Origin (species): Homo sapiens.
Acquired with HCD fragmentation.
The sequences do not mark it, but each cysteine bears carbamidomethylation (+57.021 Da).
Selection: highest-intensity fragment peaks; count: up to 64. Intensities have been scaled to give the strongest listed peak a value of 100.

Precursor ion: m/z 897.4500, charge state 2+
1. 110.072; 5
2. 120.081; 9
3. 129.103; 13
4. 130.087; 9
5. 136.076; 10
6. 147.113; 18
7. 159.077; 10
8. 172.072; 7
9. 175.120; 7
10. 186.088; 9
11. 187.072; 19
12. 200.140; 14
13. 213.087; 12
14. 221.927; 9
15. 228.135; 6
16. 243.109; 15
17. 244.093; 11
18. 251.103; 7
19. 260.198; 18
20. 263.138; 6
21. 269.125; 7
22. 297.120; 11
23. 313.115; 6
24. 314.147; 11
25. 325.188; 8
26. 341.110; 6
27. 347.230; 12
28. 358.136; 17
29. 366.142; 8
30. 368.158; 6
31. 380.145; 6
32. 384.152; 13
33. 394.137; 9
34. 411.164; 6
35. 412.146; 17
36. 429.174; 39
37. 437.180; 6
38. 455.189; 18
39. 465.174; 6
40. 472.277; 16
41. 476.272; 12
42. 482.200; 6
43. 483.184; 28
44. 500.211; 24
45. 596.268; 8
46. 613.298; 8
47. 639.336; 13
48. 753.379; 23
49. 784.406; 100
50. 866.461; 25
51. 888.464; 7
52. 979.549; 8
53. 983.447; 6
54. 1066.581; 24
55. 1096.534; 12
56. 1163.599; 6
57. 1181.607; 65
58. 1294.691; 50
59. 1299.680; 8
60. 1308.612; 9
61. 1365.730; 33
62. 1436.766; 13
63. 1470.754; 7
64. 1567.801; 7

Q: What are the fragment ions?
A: 129.103 y1-H2O, 130.087 y1-NH3, 136.076 immonium Y, 147.113 y1, 159.077 a2, 172.072 int(GN), 186.088 int(NA), 187.072 b2, 200.140 int(LN-CO), 228.135 int(LN), 243.109 int(AGN), 244.093 b3, 314.147 int(AGNA), 341.110 b4-NH3, 347.230 y3, 358.136 b4, 411.164 b5-H2O, 412.146 b5-NH3, 429.174 b5, 476.272 y4, 482.200 b6-H2O, 483.184 b6-NH3, 500.211 b6, 596.268 b7-NH3, 613.298 b7, 639.336 y5, 753.379 y6, 866.461 y7, 979.549 y8, 1066.581 y9, 1163.599 y10-H2O, 1181.607 y10, 1294.691 y11, 1365.730 y12, 1436.766 y13

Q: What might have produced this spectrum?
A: DAGNAAIDSLLNYETVK
Assignment confidence: secure, 99%
Other candidates: none found

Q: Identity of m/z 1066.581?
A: m/z: 1066.581 | Ion: y9 | Description: the last 9 residues (SLLNYETVK), charge 1+